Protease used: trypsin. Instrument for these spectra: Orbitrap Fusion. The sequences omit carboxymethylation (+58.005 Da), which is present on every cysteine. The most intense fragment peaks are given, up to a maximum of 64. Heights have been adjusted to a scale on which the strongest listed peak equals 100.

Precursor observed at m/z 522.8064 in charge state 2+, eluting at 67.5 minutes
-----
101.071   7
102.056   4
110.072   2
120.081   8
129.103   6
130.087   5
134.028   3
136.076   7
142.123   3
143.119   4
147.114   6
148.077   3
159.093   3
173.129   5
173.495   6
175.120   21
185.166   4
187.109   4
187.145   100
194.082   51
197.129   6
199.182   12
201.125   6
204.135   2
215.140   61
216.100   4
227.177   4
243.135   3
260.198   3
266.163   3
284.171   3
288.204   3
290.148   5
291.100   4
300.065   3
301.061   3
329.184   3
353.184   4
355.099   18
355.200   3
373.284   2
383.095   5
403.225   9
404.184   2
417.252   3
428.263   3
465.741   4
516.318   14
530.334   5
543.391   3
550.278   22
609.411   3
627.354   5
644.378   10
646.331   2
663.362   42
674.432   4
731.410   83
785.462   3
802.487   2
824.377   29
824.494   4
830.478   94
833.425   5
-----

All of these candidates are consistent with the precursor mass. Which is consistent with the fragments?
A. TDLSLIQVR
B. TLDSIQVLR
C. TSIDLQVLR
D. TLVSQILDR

D, that is, TLVSQILDR. Matches (b and y ions) = 1 for A, 4 for B, 2 for C and 7 for D.

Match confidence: confident, 99%
Annotation:
immonium Q: 101.071
y1: 175.120
int VS: 187.109
a2: 187.145
b2-H2O: 197.129
int IL-CO: 199.182
b2: 215.140
int SQ: 216.100
int IL: 227.177
y2: 290.148
int SQI: 329.184
y4: 516.318
y5-NH3: 627.354
y5: 644.378
y6: 731.410
y7: 830.478